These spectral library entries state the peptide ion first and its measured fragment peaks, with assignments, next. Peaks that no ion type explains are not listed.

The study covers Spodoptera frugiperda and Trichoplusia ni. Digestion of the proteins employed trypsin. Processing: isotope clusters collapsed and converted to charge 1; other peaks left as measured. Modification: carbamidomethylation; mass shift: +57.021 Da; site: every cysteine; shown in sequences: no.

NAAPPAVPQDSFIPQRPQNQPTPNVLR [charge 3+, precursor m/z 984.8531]
141.1021 (2) internal-AP-CO
158.0924 (4) a2
169.0607 (3) b2-NH3
169.0971 (7) internal-AP
175.1189 (5) y1
186.0873 (16) b2
195.1127 (2) internal-PP
212.1027 (1) internal-PN
226.1186 (2) internal-PQ
239.1136 (2) b3-H2O
240.0976 (5) b3-NH3
257.1244 (9) b3
266.1498 (12) internal-APP
268.1653 (4) internal-PAV
337.1866 (1) internal-AAPP
341.1449 (2) internal-PQD
365.2184 (20) internal-PPAV
396.2241 (2) internal-AVPQ
575.2427 (2) internal-PQDSF
593.3401 (2) a7
621.3353 (4) b7
688.3284 (2) internal-PQDSFI
796.4674 (2) y7
1263.6791 (3) y11
1627.8615 (3) y14-NH3
1644.8907 (13) y14
1757.9718 (2) y15
1905.0509 (2) y16
1992.0747 (29) y17
2107.1013 (6) y18
2235.1582 (2) y19
2315.1931 (5) y20-NH3
2332.2136 (100) y20
2431.2849 (7) y21
2502.3162 (4) y22
2581.3530 (1) y23-H2O
2599.3730 (19) y23
2679.4075 (8) y24-NH3
2696.4258 (88) y24
2767.4690 (1) y25
Conf.: 99%